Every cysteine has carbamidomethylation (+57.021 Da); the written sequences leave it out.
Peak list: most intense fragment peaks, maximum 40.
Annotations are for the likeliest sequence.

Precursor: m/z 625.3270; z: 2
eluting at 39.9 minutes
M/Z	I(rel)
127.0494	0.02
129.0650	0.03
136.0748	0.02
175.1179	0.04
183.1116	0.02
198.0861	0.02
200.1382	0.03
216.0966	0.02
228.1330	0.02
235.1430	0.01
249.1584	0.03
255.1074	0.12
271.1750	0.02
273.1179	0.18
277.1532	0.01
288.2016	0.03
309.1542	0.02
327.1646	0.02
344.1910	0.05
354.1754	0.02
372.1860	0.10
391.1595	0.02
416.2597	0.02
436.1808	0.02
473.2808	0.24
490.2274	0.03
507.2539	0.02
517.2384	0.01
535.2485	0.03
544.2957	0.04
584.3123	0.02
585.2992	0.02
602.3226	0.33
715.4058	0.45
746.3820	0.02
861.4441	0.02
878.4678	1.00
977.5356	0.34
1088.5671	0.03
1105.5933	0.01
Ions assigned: 127.0494: b2-H2O | 136.0748: Imm-Y | 175.1179: y1 | 198.0861: int. SQ-H2O | 200.1382: int. QV-CO | 216.0966: int. SQ | 228.1330: int. QV | 249.1584: int. YI-CO | 255.1074: b3-H2O | 271.1750: y2-NH3 | 273.1179: b3 | 277.1532: int. YI | 288.2016: y2 | 344.1910: a4 | 354.1754: b4-H2O | 372.1860: b4 | 416.2597: y3 | 473.2808: y4 | 507.2539: a5 | 517.2384: b5-H2O | 535.2485: b5 | 544.2957: y9-H2O^2 | 584.3123: y5-H2O | 585.2992: y5-NH3 | 602.3226: y5 | 715.4058: y6 | 861.4441: y7-NH3 | 878.4678: y7 | 977.5356: y8 | 1088.5671: y9-NH3 | 1105.5933: y9
Top hit: GSQVYIEGQLR [99%]
PTMs: none
Elemental formula: C54H88N16O18
Precursor mass error: -5.4 ppm
Bonds covered: 9 of 10
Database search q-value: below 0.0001
Neutral mass: 1248.639 Da

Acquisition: Protein cleavage by trypsin. Setup: Orbitrap Fusion Lumos, HCD.